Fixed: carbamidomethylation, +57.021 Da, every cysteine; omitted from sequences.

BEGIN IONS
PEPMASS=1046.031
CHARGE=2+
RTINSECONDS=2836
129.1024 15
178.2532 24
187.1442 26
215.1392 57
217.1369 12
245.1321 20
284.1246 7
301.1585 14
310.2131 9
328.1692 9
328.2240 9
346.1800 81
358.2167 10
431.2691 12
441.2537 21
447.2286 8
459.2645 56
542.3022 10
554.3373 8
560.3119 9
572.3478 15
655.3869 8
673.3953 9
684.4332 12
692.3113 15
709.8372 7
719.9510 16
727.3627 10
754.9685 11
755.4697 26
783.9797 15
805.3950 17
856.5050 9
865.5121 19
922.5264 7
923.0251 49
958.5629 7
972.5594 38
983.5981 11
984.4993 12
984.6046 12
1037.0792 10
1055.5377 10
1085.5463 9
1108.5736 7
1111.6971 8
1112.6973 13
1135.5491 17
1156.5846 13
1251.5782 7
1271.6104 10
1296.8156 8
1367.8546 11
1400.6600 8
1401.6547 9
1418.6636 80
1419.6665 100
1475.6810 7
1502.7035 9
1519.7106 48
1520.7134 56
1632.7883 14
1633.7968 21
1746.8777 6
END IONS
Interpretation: TLMLITPADSGSVLKEATDE
Probability correct: 90%
Competing matches: nothing close
Elemental formula: C89H151N21O34S
Matched intensity: 62%
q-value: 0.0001
Protein match: Band 4.1-like protein 5 (EPB41L5, Q9HCM4)
Protein positions: 615-634
Measured neutral mass: 2090.047 Da
What each peak is:
  187.1442 a2
  215.1392 b2
  217.1369 internal LM-CO
  245.1321 internal LM
  284.1246 internal PAD
  310.2131 internal LIT-H2O
  328.1692 b3-H2O
  328.2240 internal LIT
  346.1800 b3
  358.2167 internal LML
  431.2691 a4
  441.2537 b4-H2O
  459.2645 b4
  554.3373 b5-H2O
  572.3478 b5
  655.3869 b6-H2O
  673.3953 b6
  692.3113 y6
  709.8372 y14++
  805.3950 y7
  1135.5491 y11
  1400.6600 y14-H2O
  1401.6547 y14-H2O M+1
  1418.6636 y14
  1419.6665 y14 M+1
  1519.7106 y15
  1520.7134 y15 M+1
  1632.7883 y16
  1633.7968 y16 M+1

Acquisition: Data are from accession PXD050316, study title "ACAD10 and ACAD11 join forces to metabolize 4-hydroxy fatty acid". Source species: Homo sapiens. HA/SBP-tagged ACAD10 affinity-purified from HepG2 lysate with anti-HA or streptavidin beads; S-Trap digestion with trypsin/LysC; nano-LC reversed-phase C18 gradient; Orbitrap Fusion Lumos DDA with HCD, Orbitrap MS1/MS2; Proteome Discoverer Sequest search. These are HCD spectra acquired on Orbitrap Fusion Lumos.